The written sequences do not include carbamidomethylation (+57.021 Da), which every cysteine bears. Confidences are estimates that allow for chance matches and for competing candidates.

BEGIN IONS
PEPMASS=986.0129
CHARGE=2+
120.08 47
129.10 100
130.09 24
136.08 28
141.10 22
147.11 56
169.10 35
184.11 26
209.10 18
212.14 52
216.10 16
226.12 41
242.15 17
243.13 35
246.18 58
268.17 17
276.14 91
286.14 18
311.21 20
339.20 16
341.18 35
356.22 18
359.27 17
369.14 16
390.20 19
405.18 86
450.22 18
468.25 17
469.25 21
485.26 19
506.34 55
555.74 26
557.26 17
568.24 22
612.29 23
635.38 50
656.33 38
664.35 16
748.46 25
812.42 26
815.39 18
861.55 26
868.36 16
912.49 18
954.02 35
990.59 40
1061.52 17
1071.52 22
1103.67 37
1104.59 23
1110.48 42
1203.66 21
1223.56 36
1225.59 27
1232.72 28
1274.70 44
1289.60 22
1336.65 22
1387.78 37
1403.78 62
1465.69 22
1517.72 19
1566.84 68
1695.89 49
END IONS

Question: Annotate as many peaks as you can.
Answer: [(147.11, "y1 +K"), (246.18, "y2 +V"), (359.27, "y3 +I"), (506.34, "y4 +F"), (635.38, "y5 +E"), (748.46, "y6 +I"), (861.55, "y7 +L"), (990.59, "y8 +E"), (1103.67, "y9 +I"), (1232.72, "y10 +E"), (1403.78, "y12 +GN"), (1566.84, "y13 +Y"), (1695.89, "y14 +E"), (912.49, "y15²⁺ +K"), (276.14, "b2 +M[Oxidation]K"), (405.18, "b3 +E"), (568.24, "b4 +Y"), (868.36, "b7 +GNE"), (1110.48, "b9 +IE"), (555.74, "b9²⁺"), (1223.56, "b10 +L"), (612.29, "b10²⁺"), (1336.65, "b11 +I"), (1465.69, "b12 +E"), (129.10, "y1-H2O"), (130.09, "y1-NH3"), (212.14, "b2-CH4SO"), (341.18, "b3-CH4SO"), (954.02, "precursor-CH4SO²⁺"), (243.13, "int. EI"), (356.22, "int. IEL"), (390.20, "int. IEF"), (485.26, "int. EIEL"), (120.08, "Imm-F"), (136.08, "Imm-Y")]

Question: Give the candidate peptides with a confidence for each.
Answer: M[Oxidation]KEYGNEIELIEFIVK 0.99

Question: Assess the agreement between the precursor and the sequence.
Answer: Calculated m/z 986.0108 implies an error of +2.1 ppm.